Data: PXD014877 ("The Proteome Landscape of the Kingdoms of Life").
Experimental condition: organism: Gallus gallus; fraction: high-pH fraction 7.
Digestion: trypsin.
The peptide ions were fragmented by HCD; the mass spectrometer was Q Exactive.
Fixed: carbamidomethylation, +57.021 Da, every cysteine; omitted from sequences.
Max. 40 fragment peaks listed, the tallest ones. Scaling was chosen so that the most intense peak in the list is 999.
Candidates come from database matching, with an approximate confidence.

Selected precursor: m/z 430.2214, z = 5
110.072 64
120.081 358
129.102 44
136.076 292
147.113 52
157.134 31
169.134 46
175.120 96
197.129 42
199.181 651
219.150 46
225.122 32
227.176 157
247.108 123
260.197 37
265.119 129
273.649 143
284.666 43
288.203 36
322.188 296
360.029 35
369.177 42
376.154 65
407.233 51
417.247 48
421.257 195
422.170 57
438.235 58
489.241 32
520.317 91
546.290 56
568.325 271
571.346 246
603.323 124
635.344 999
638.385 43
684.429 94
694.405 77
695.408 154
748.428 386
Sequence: SPVPGVDPVVAHSPFDPHHR (weak, 60%)
Neutral mass: 2146.071 Da
Fragment assignments:
- 110.072: immonium H
- 120.081: immonium F
- 175.120: y1
- 225.122: y3^2
- 273.649: y4^2
- 438.235: b5
- 546.290: y4